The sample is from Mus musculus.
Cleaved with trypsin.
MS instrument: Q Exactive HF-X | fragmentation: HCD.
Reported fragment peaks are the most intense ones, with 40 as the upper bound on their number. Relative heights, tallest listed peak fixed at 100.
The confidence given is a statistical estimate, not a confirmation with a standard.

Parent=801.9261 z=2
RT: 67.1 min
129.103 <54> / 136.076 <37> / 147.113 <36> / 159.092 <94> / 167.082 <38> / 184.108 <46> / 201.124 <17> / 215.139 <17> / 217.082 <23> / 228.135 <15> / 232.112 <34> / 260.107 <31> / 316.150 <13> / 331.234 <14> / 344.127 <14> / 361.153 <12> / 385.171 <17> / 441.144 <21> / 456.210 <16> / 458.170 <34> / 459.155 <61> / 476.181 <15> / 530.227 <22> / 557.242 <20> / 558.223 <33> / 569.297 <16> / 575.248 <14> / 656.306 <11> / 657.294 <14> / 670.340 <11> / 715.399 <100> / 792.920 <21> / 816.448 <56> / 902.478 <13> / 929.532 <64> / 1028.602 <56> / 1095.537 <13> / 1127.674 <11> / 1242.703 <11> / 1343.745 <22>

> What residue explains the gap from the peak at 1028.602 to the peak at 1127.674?
gap=99.072; residue=valine (V); residue mass=99.068

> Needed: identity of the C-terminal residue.
The residue is lysine (K).

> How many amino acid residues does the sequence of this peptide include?
15 residues.

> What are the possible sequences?
QMTDVVLTPATDALK
Confidence: 0.99
Alternative assignments: none

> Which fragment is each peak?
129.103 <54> y1-18 / 136.076 <37> none / 147.113 <36> y1 / 159.092 <94> none / 167.082 <38> none / 184.108 <46> none / 201.124 <17> none / 215.139 <17> internal-LT / 217.082 <23> internal-TD / 228.135 <15> none / 232.112 <34> a2 / 260.107 <31> b2 / 316.150 <13> internal-TDV / 331.234 <14> y3 / 344.127 <14> b3-17 / 361.153 <12> b3 / 385.171 <17> internal-PATD / 441.144 <21> none / 456.210 <16> internal-PATDA / 458.170 <34> b4-18 / 459.155 <61> b4-17 / 476.181 <15> b4 / 530.227 <22> none / 557.242 <20> b5-18 / 558.223 <33> b5-17 / 569.297 <16> internal-PATDAL / 575.248 <14> b5 / 656.306 <11> b6-18 / 657.294 <14> b6-17 / 670.340 <11> none / 715.399 <100> y7 / 792.920 <21> p-18(2+) / 816.448 <56> y8 / 902.478 <13> none / 929.532 <64> y9 / 1028.602 <56> y10 / 1095.537 <13> none / 1127.674 <11> y11 / 1242.703 <11> y12 / 1343.745 <22> y13